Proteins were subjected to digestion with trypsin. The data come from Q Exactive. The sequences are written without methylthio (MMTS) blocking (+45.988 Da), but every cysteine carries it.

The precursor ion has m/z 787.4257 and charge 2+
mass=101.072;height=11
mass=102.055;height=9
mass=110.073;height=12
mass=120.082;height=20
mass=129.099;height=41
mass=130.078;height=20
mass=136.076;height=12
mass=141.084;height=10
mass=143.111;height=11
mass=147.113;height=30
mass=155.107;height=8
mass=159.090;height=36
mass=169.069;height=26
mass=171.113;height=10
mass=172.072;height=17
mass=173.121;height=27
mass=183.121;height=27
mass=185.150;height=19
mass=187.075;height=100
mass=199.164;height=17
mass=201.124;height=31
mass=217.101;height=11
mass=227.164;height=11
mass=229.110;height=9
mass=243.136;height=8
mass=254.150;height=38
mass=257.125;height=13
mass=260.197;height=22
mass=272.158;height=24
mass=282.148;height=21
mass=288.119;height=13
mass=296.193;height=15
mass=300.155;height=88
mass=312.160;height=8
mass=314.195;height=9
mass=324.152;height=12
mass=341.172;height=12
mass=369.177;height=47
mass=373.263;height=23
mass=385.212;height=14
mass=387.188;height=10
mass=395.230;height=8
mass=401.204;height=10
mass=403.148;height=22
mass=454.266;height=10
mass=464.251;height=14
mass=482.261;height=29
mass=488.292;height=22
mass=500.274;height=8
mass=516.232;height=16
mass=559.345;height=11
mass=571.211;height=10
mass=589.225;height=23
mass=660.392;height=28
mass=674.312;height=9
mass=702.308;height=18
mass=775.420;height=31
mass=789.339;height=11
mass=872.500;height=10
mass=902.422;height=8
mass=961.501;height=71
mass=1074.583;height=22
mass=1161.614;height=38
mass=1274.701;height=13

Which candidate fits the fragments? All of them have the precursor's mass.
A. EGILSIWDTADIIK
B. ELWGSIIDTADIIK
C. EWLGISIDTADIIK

Result: A, EGILSIWDTADIIK.

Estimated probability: 99%
Assignments:
300.155,b3+
961.501,y8+
1161.614,y10+
159.090,Imm-W
201.124,LS internal
775.420,y7+
147.113,y1+
482.261,b5-H2O+
660.392,y6+
272.158,a3+
1074.583,y9+
403.148,DTAD internal
260.197,y2+
282.148,b3-H2O+
1274.701,y11+
288.119,DTA internal
559.345,y5+
401.204,TADI internal
171.113,GI internal
102.055,a1+
395.230,b4-H2O+
500.274,b5+